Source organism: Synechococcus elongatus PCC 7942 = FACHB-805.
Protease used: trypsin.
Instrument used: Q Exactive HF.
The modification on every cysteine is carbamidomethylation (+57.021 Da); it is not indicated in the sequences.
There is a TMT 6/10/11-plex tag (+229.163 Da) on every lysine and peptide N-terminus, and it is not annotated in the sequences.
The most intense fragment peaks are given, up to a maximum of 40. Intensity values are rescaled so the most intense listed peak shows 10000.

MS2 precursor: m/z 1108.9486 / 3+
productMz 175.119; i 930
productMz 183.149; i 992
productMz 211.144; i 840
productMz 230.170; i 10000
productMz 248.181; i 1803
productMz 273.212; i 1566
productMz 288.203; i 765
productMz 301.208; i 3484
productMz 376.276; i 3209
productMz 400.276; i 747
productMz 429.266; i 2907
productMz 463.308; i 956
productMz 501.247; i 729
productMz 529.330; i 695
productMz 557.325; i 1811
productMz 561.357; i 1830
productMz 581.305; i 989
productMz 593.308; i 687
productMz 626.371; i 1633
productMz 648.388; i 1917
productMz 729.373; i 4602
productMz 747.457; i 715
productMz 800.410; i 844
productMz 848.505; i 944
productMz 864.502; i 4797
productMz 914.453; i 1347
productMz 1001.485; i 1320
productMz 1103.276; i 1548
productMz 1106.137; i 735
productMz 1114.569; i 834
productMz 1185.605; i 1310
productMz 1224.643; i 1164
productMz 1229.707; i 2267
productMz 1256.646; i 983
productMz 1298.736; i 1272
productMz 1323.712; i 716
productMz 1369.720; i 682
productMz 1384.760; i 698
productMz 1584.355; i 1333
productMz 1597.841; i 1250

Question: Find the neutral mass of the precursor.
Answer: It is 3323.824 Da, since (m/z − 1.00728) × 3 gives that value.

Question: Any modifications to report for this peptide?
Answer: No, none.

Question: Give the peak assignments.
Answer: y1 +K at 376.276, y3 +GQ at 561.357, y4 +S at 648.388, y5 +V at 747.457, y6 +T at 848.505, y10 at 1229.707, y14^2+ at 864.502, y19^2+ at 1106.137, y23^2+ at 1298.736, y25^2+ +GD at 1384.760, b1 +A at 301.208, b2 +Q at 429.266, b3 +Q at 557.325, b5 +GD at 729.373, b6 +A at 800.410, b7 +N at 914.453, b8 +S at 1001.485, b9 +I at 1114.569, b10 +A at 1185.605, b11 +A at 1256.646, b12 +L at 1369.720, b14 +LD at 1597.841, a1 at 273.212, a3 at 529.330, parent-17^3+ at 1103.276, intact tag at 230.170

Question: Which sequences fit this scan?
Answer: AQQGDANSIAALLDTQLRPQGVTVSGQK (confidence 99%)

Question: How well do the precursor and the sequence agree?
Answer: Calc. m/z 1108.9474, error +1.1 ppm.

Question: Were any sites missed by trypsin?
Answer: There are none.

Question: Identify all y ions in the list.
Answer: y1, y3, y4, y5, y6, y10, y14, y19, y23 and y25.

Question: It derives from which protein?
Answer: Uncharacterized protein (Synpcc7942_1890, Q31LZ9), residues 10 to 37.